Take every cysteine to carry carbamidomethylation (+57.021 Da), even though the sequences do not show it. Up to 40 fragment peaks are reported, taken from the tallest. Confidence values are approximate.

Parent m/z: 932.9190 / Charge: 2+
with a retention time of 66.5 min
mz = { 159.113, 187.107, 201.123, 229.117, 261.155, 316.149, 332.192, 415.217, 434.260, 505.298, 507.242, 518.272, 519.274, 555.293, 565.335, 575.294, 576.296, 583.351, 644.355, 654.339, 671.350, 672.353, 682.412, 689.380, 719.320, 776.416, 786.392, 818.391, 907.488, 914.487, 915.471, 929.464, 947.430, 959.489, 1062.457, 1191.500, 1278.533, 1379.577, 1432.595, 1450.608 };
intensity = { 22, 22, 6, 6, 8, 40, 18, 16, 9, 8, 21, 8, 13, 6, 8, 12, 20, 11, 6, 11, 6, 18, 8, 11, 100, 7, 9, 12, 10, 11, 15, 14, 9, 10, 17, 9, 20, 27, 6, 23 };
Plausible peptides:
1. SVEVATSEDEVPDSSGEK: almost certain
Modifications: none | Calculated mass: 1863.8222 Da | Explained intensity: 58% | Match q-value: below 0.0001 | Taxon: Bdellovibrio bacteriovorus | Measured neutral mass: 1863.823 Da | Order not fixed by the main ion series: S1-V2, P12-D13, S14-K18
Explained peaks: 159.113 a2 | 187.107 b2 | 201.123 internal-VE-CO | 229.117 internal-VE | 316.149 b3 | 415.217 b4 | 507.242 y5 | 719.320 y7 | 818.391 y8 | 947.430 y9 | 1062.457 y10 | 1191.500 y11 | 1278.533 y12 | 1379.577 y13 | 1432.595 y14-H2O | 1450.608 y14

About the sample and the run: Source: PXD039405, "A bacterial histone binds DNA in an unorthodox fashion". The sample: organism: Bdellovibrio bacteriovorus; material: cells; extract: whole cell extract; method: Q Exactive, HCD, 120 min gradient. The protease here was trypsin. Fragmentation = HCD.